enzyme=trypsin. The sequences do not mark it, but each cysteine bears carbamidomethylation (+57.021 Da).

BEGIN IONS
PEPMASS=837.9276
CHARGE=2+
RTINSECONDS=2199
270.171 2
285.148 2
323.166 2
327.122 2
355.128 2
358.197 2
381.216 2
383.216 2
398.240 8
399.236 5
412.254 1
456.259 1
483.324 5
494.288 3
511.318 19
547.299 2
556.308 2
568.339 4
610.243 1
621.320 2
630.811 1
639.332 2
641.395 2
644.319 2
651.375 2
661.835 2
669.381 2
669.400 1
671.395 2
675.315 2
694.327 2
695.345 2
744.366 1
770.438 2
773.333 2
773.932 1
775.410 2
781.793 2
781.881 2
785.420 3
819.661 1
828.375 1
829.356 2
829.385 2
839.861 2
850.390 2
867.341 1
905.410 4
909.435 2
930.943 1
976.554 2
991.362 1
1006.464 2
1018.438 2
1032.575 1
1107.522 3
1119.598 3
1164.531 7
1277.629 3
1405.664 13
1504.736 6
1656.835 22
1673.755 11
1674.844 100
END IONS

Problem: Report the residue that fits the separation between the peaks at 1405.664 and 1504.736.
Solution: The spacing comes out at 99.072. That corresponds to valine (V), residue mass 99.068.

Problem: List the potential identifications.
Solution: IGVQLGTTGDADATEVK
Posterior probability: 99%
Alternatives: none in contention

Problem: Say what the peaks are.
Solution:
1674.84 → prec+
511.32 → b5+
1405.66 → y14+
398.24 → b4+
1164.53 → y12+
1504.74 → y15+
483.32 → a5+
905.41 → y9+
568.34 → b6+
494.29 → b5-NH3+
1107.52 → y11+
1277.63 → y13+
547.30 → y5+
651.38 → b7-H2O+
770.44 → b8+
694.33 → y14-H2O++
641.40 → a7+
1006.46 → y10+
381.22 → b4-NH3+
358.20 → y3-NH3+
644.32 → y6-H2O+
669.40 → b7+
744.37 → y15-NH3++
630.81 → y13-NH3++

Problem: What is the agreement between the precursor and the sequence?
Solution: The error is -3.9 ppm relative to the theoretical m/z of 837.9309.